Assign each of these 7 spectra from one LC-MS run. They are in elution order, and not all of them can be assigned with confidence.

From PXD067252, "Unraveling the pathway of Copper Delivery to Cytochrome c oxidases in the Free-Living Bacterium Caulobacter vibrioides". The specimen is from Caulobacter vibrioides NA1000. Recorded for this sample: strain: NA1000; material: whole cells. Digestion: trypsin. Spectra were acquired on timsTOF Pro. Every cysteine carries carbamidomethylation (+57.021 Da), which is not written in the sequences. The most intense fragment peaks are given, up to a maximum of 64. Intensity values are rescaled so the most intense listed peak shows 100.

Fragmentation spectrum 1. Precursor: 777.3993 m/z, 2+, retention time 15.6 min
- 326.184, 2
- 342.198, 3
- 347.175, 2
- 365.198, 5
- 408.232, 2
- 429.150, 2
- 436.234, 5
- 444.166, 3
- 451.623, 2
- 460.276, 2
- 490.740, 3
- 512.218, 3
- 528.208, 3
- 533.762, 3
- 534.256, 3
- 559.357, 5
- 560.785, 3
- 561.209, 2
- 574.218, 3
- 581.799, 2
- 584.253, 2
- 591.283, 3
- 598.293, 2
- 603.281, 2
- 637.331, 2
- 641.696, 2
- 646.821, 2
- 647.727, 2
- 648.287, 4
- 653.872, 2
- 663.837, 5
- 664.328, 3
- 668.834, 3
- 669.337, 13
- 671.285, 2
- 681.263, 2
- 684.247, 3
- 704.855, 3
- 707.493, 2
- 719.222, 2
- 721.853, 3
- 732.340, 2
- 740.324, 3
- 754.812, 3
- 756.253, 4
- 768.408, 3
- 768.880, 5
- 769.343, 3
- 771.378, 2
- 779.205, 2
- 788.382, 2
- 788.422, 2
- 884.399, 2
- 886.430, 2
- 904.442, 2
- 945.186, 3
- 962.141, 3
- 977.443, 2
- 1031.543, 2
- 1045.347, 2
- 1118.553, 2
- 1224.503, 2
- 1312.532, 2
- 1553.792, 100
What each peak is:
| m/z | ion |
|---|---|
| 460.28 | y4 |
| 559.36 | y5 +V |
| 788.42 | y7 +ND |
| 1031.54 | y9 +KN[Deamidated] |
| 663.84 | y12++ +HAS |
| 365.20 | b3 +LNH |
| 436.23 | b4 +A |
| 668.83 | b12++ |
| 771.38 | y7-NH3 |
| 886.43 | y8-NH3 |
| 977.44 | b9-H2O |
| 603.28 | b11-H2O++ |
| 768.41 | p-H2O++ |
| 768.88 | p-NH3++ |
Top hit: LNHASKN[Deamidated]NDVELAK
Reliability: 80%
Next best: LNHASKNN[Deamidated]DVELAK, 5%
The fragments leave the site open.

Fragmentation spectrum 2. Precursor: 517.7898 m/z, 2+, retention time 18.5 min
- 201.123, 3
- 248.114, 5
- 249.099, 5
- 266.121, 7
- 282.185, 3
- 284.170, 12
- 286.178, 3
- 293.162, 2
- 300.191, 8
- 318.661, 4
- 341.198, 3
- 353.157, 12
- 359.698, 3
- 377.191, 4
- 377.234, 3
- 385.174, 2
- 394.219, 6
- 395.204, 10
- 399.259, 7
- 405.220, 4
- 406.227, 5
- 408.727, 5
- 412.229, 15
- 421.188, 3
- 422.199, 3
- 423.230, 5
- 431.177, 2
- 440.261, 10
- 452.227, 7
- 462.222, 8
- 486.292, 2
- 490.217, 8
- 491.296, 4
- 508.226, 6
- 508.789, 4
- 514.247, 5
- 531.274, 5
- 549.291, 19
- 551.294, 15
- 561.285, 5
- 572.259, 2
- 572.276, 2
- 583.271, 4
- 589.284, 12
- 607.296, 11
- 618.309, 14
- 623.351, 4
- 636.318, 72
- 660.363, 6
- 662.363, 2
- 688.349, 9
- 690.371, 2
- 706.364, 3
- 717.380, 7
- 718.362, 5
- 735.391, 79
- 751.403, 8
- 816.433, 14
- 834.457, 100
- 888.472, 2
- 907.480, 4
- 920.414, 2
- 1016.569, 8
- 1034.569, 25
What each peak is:
| m/z | ion |
|---|---|
| 284.17 | y2 +HK |
| 412.23 | y3 +Q |
| 549.29 | y4 +H |
| 636.32 | y5 +S |
| 318.66 | y5++ |
| 735.39 | y6 +V |
| 834.46 | y7 +V |
| 201.12 | b2 +SI |
| 300.19 | b3 +V |
| 399.26 | b4 +V |
| 486.29 | b5 +S |
| 623.35 | b6 +H |
| 751.40 | b7 +Q |
| 888.47 | b8 +H |
| 394.22 | y3-H2O |
| 395.20 | y3-NH3 |
| 531.27 | y4-H2O |
| 618.31 | y5-H2O |
| 717.38 | y6-H2O |
| 718.36 | y6-NH3 |
| 816.43 | y7-H2O |
| 408.73 | y7-H2O++ |
| 282.19 | b3-H2O |
| 508.79 | p-H2O++ |
| 1034.57 | p |
| 286.18 | internal VVS |
| 353.16 | internal SHQ |
| 452.23 | internal VSHQ |
| 490.22 | internal SHQH |
Top hit: SIVVSHQHK
Reliability: 99%
Monoisotopic mass: 1033.5669 Da
Peptide ends: one end was not made by the enzyme

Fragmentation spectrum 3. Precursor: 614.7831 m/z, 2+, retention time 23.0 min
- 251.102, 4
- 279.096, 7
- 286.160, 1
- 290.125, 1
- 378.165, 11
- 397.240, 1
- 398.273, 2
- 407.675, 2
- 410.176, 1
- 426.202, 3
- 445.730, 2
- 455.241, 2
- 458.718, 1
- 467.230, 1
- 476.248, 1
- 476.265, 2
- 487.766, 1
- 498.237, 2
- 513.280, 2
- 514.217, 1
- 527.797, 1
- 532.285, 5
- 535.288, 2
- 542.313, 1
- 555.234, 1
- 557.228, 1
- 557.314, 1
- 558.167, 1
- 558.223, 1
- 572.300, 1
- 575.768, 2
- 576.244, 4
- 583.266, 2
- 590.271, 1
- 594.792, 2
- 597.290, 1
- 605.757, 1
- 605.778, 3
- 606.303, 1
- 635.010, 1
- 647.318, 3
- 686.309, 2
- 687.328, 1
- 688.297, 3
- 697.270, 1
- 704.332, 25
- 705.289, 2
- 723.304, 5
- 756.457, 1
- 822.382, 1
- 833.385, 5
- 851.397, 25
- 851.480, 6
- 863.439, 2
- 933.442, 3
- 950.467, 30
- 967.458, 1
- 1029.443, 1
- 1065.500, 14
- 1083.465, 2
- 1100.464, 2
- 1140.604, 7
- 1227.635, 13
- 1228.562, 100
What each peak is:
| m/z | ion |
|---|---|
| 532.29 | y4 |
| 647.32 | y5 +D |
| 704.33 | y6 +G |
| 851.40 | y7 +F |
| 426.20 | y7++ |
| 950.47 | y8 +V |
| 1065.50 | y9 +D |
| 279.10 | b2 +YD |
| 378.17 | b3 +V |
| 697.27 | b6 +FGD |
| 686.31 | y6-H2O |
| 833.39 | y7-H2O |
| 933.44 | y8-NH3 |
| 467.23 | y8-NH3++ |
| 251.10 | a2 |
| 605.78 | p-H2O++ |
| 1228.56 | p |
Top hit: YDVFGDRNDK
Reliability: 99%
Monoisotopic mass: 1227.5520 Da
Peptide ends: one end was not made by the enzyme

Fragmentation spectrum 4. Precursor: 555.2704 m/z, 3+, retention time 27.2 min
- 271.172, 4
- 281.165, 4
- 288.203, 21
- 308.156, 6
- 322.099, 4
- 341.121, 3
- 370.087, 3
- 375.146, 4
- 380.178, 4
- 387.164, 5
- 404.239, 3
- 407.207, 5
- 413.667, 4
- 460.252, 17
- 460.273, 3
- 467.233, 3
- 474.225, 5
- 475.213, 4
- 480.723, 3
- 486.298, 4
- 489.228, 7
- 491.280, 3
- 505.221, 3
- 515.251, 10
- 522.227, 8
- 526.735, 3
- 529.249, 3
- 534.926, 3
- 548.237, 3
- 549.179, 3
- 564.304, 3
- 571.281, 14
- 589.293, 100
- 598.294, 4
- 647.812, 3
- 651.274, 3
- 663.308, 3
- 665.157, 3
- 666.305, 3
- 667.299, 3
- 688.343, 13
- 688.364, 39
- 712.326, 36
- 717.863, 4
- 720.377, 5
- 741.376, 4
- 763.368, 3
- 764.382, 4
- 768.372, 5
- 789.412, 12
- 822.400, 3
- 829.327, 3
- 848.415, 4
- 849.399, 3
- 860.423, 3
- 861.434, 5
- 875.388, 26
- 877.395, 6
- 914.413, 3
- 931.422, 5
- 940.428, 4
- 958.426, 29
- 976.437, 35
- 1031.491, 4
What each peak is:
| m/z | ion |
|---|---|
| 288.20 | y2 +LR |
| 460.25 | y4 +GD |
| 589.29 | y5 +E |
| 688.36 | y6 +V |
| 789.41 | y7 +T |
| 712.33 | b6 |
| 875.39 | b7 +Y |
| 976.44 | b8 +T |
| 571.28 | y5-H2O |
| 958.43 | b8-H2O |
| 529.25 | b9-H2O++ |
| 387.16 | internal DRD |
Top hit: ET[Dehydrated]IDRDYTVEGDLR
Reliability: 40%
Next best: E[Dehydrated]TIDRDYTVEGDLR, 20%; ETIDRD[Dehydrated]YTVEGDLR, 20%; ETID[Dehydrated]RDYTVEGDLR, 10%
The fragments leave the site open.

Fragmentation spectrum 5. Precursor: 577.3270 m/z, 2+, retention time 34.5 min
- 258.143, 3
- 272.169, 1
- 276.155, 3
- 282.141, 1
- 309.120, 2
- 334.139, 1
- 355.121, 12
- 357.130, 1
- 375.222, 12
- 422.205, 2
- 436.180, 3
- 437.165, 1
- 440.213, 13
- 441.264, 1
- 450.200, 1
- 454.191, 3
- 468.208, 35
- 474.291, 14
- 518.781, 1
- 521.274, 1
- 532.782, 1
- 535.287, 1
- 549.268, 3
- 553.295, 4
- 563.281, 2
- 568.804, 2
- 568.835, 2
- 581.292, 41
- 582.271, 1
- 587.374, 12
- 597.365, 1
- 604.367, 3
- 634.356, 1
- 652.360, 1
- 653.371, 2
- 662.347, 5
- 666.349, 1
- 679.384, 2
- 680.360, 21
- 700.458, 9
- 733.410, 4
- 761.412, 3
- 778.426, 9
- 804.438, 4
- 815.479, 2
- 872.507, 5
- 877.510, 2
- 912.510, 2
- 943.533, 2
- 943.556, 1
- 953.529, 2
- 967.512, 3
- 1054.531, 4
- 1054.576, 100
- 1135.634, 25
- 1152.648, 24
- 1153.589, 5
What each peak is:
| m/z | ion |
|---|---|
| 276.16 | y2 +EK |
| 375.22 | y3 +V |
| 474.29 | y4 +V |
| 587.37 | y5 +L |
| 700.46 | y6 +L |
| 815.48 | y7 +D |
| 872.51 | y8 +G |
| 1054.58 | y10 +Q[Ammonia-loss]A |
| 282.14 | b3 +VQ[Ammonia-loss]A |
| 454.19 | b5 +GD |
| 680.36 | b7 +LL |
| 258.14 | y2-H2O |
| 518.78 | y10-H2O++ |
| 436.18 | b5-H2O |
| 437.17 | b5-NH3 |
| 549.27 | b6-H2O |
| 662.35 | b7-H2O |
| 761.41 | b8-H2O |
| 652.36 | a7 |
| 355.12 | internal Q[Ammonia-loss]AGD |
Top hit: VQ[Ammonia-loss]AGDLLVVEK
Reliability: 70%

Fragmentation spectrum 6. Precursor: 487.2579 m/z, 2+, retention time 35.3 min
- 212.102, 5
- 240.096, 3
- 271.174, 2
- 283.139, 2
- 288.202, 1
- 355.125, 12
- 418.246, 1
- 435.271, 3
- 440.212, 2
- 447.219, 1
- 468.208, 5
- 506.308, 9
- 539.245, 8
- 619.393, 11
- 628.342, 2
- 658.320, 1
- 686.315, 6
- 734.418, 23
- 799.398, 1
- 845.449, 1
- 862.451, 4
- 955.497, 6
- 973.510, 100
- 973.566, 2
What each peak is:
| m/z | ion |
|---|---|
| 288.20 | y2 +LR |
| 435.27 | y3 +F |
| 506.31 | y4 +A |
| 619.39 | y5 +L |
| 734.42 | y6 +D |
| 845.45 | y7 +E[Dehydrated] |
| 240.10 | b2 +QE[Dehydrated] |
| 355.13 | b3 +D |
| 468.21 | b4 +L |
| 539.25 | b5 +A |
| 686.32 | b6 +F |
| 799.40 | b7 +L |
| 271.17 | y2-NH3 |
| 418.25 | y3-NH3 |
| 212.10 | a2 |
| 440.21 | a4 |
| 658.32 | a6 |
| 973.51 | p |
Top hit: QE[Dehydrated]DLAFLR
Reliability: 90%
Monoisotopic mass: 972.5029 Da

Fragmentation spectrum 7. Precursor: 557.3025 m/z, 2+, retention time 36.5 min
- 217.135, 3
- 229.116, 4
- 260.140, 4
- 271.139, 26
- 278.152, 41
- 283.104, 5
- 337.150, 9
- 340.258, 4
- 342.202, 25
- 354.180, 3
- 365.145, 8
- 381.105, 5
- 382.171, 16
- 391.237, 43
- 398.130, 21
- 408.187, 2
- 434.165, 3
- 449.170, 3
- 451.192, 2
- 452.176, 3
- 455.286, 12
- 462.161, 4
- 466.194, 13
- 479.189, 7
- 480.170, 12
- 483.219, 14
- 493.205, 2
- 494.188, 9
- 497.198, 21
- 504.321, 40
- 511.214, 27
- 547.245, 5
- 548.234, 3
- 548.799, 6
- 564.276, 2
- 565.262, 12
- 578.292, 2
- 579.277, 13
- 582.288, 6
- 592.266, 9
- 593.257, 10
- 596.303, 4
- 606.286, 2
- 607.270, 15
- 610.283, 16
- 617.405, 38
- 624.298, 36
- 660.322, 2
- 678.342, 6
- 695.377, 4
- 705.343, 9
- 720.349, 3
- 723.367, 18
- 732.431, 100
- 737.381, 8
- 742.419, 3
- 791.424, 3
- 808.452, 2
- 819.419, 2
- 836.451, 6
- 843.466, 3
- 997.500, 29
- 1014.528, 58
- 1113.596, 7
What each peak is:
| m/z | ion |
|---|---|
| 278.15 | y2 +MK |
| 391.24 | y3 +I |
| 504.32 | y4 +L |
| 617.41 | y5 +L |
| 732.43 | y6 +D |
| 1014.53 | y9 +D[Dehydrated]GQ |
| 382.17 | b4 |
| 497.20 | b5 +D |
| 610.28 | b6 +L |
| 723.37 | b7 +L |
| 836.45 | b8 +I |
| 260.14 | y2-H2O |
| 843.47 | y7-NH3 |
| 997.50 | y9-NH3 |
| 365.15 | b4-NH3 |
| 479.19 | b5-H2O |
| 480.17 | b5-NH3 |
| 592.27 | b6-H2O |
| 593.26 | b6-NH3 |
| 819.42 | b8-NH3 |
| 354.18 | a4 |
| 582.29 | a6 |
| 695.38 | a7 |
| 808.45 | a8 |
| 1113.60 | p |
| 229.12 | internal DL |
| 283.10 | internal D[Dehydrated]GQ |
| 340.26 | internal LLI |
| 342.20 | internal DLL |
| 398.13 | internal D[Dehydrated]GQD |
| 455.29 | internal DLLI |
Top hit: VD[Dehydrated]GQDLLIMK
Reliability: 85%
Monoisotopic mass: 1112.5900 Da